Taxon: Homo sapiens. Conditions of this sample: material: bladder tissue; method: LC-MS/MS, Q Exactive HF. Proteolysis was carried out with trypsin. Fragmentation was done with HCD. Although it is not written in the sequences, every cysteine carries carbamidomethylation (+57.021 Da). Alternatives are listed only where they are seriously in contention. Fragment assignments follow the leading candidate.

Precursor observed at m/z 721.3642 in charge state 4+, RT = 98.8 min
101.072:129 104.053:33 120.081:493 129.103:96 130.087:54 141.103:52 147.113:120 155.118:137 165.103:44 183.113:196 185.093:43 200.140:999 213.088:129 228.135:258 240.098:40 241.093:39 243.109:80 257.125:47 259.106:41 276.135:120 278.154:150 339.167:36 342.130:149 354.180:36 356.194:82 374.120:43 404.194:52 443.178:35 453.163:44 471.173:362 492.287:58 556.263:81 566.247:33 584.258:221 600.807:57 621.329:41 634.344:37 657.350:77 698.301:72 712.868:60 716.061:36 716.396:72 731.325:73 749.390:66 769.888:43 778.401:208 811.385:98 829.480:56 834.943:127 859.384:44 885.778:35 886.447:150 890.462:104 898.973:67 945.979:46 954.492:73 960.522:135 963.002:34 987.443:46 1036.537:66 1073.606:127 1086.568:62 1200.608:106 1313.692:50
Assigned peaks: y1+ at 147.113; y2+ at 278.154; y4+ at 492.287; y5+ at 621.329; y6+ at 749.390; y7+ at 886.447; y9+ at 1086.568; y10+ at 1200.608; y10++ at 600.807; y11+ at 1313.692; y11++ at 657.350; y13++ at 778.401; y14++ at 834.943; y15++ at 898.973; y16++ at 963.002; y17++ at 1036.537; y22+++ at 885.778; b2+ at 228.135; b6+ at 698.301; b7+ at 811.385; y1-H2O+ at 129.103; y1-NH3+ at 130.087; y12-NH3++ at 712.868; y13-NH3++ at 769.888; y15-NH3++ at 890.462; y16-NH3++ at 954.492; a2+ at 200.140; int PD-CO at 185.093; int PD at 213.088; int NQ at 243.109; int QQ at 257.125; int FQ at 276.135; int PDE at 342.130; int QLN at 356.194; int DEE at 374.120; int FQQ at 404.194; int PDEE at 471.173; int PDEEI at 584.258; int PDEEIF at 731.325; Imm-Q at 101.072; Imm-M at 104.053; Imm-F at 120.081
ID: NLPDEEIFQQLNQLNSLHQETIMK 99%
Mods: none | Bonds covered: 16 of 23 | Protein: COMM domain-containing protein 8 (COMMD8, Q9NX08) | Measured neutral mass: 2881.428 Da | Order taken from the database: N1-L2, P3-E6, N12-Q13, S16-L17, T21-I22